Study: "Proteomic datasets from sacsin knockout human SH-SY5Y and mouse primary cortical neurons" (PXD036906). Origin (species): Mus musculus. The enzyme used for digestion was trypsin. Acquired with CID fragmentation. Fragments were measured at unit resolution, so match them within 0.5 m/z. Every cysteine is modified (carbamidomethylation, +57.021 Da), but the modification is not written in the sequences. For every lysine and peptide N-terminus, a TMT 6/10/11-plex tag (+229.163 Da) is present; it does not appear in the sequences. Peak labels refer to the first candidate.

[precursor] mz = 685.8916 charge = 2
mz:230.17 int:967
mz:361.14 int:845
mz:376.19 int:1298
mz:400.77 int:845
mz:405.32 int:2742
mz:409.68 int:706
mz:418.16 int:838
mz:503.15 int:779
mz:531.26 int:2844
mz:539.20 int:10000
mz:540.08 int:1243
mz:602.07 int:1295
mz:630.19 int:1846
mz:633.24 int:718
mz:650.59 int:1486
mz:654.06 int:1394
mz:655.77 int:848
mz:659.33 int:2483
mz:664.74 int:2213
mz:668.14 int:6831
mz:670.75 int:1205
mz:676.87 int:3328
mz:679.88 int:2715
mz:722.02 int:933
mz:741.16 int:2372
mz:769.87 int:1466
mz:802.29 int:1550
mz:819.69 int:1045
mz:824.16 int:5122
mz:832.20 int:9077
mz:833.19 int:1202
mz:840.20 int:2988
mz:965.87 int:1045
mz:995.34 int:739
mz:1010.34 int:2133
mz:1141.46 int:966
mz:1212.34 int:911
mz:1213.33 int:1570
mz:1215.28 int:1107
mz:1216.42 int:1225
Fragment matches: 376.19 y1 | 539.20 y2 | 654.06 y3 | 741.16 y4 | 840.20 y5 | 1010.34 y7 | 361.14 b1 | 418.16 b2 | 531.26 b3 | 630.19 b4 | 832.20 b6 | 995.34 b7 | 503.15 a3 | 676.87 precursor-H2O++ | 540.08 y2 M+1 | 833.19 b6 M+1
Ranking:
- MGIVSDYK: 99%
PTMs: only the fixed ones; Elemental formula: C56[13C]8H105N11[15N]2O17S; Theoretical neutral mass: 1369.7681 Da; Share of listed intensity explained: 51%; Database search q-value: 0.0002; Taxon: Mus musculus; Stretches of unproven order: none